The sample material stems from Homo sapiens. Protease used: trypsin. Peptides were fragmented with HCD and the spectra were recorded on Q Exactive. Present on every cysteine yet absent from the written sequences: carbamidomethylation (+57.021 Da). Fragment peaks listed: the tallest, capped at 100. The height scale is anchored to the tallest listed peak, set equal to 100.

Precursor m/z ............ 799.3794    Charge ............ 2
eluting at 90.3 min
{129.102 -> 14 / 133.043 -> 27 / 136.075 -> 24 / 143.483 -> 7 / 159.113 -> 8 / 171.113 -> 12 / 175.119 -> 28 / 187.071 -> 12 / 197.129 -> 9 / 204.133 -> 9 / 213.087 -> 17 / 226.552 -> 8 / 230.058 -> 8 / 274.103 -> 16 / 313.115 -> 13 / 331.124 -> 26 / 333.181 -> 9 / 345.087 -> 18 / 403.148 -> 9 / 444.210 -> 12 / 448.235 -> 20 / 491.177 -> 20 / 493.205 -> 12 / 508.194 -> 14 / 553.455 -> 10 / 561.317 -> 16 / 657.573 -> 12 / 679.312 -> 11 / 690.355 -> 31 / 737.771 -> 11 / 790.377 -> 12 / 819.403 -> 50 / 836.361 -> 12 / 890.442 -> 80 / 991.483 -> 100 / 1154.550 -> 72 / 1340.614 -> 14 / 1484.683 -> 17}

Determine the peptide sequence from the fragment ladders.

With m/z 799.3794 and charge 2+, the precursor has a neutral mass of 1596.744 Da.

y series read C-terminus first; origin at water plus a proton (19.018):
y1 175.119: +156.101 = R
y3 448.235: +273.116 = a gap, perhaps C(+57.02) + L/I, or S + W
y4 561.317: +113.082 = L/I
y5 690.355: +129.038 = E
y6 819.403: +129.048 = E
y7 890.442: +71.039 = A
y8 991.483: +101.041 = T
y9 1154.550: +163.067 = Y
y ion 1340.614: +186.064 = a gap, perhaps W, or A + D, or E + G
y ion 1484.683: +144.069 = a gap, perhaps G + S
Step from the final y ion to the whole peptide (MH+): 113.07 = L/I

Series: b; read from: N-terminus; start: a proton (1.007):
b2 171.113: +170.106 = a gap, perhaps A + V, or G + L/I
b ion 444.210: +273.097 = a gap, perhaps C(+57.02) + L/I, or S + W

From b 171.113, y 1484.683 and the neutral mass: 57.04 = G
From b 171.113, y 1340.614 and the neutral mass: 87.03 = S

The steps fix LGS{186.064}YTAEEL{273.116}R, where a mass stands for residues that they leave open. L = Leu or Ile.

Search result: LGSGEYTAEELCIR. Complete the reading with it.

186.064: GE, 186.064 by calculation
273.116: C(+57.02)I, 273.115 by calculation
Total: 1596.745 Da calculated, 1596.744 Da from the precursor.

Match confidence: 0.99
Fragment matches: 991.483 y8; 890.442 y7; 1154.550 y9; 819.403 y6; 690.355 y5; 175.119 y1; 133.043 Imm-C(cam); 331.124 internal GSGE; 136.075 Imm-Y; 448.235 y3; 1484.683 y13; 561.317 y4; 274.103 internal SGE; 1340.614 y11; 790.377 precursor-H2O++; 171.113 b2; 187.071 internal GE; 444.210 b5